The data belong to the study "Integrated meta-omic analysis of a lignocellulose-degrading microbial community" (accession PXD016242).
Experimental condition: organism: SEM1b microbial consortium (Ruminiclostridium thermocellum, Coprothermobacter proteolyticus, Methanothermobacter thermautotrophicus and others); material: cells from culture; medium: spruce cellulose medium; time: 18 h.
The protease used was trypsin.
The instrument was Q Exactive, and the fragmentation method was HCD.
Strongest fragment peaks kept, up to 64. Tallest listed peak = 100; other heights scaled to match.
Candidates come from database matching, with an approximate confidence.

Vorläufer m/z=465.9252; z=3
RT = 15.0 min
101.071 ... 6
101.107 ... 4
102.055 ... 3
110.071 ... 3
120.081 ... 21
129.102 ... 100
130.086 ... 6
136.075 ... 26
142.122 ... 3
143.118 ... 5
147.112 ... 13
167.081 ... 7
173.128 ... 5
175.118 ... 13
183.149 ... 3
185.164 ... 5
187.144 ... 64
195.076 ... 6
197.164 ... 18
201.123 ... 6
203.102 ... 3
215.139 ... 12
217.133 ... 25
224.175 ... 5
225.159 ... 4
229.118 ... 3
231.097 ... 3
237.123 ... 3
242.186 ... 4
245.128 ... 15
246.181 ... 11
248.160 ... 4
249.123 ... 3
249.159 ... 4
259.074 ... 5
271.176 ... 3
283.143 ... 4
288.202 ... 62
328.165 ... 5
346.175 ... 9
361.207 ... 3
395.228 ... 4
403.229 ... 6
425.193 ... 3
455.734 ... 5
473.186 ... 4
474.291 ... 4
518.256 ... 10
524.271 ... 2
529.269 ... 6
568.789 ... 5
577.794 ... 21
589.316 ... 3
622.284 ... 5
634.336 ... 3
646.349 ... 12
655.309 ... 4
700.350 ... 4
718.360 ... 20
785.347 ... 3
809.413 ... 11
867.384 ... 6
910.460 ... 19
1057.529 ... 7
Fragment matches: y1 at 175.12, y2 at 288.20, y3 at 403.23, y4 at 518.26, y5 at 646.35, y6 at 809.41, y7 at 910.46, y7^2 at 455.73, y8 at 1057.53, y8^2 at 529.27, y9^2 at 577.79, y10^2 at 634.34, b2 at 242.19, y2-NH3 at 271.18, y9-H2O^2 at 568.79, b2-H2O at 224.18, b2-NH3 at 225.16, a1 at 101.11, internal PFT-H2O at 328.17, internal PFT at 346.18, immonium F at 120.08, immonium Y at 136.08
Potential peptides: {"KLPFTYKDDLR": "very strong, 99%"}
Mods: none
Chemical formula: C65H102N16O18
Calculated mass: 1394.7558 Da
Error: -1.5 ppm
Explained intensity: 39%
Bond coverage: 10 of 10
Protein match: Phenylacetate-coenzyme A ligase (Cthe_0615, A3DD21)
Organism: Acetivibrio thermocellus
Order not fixed by the main ion series: none
Likely interfering peptide: TIEDIDVK [z=2] - y1 at 147.11, b2 at 215.14, y2 at 246.18, y3 at 361.21, y4 at 474.29, y5 at 589.32, y6 at 718.36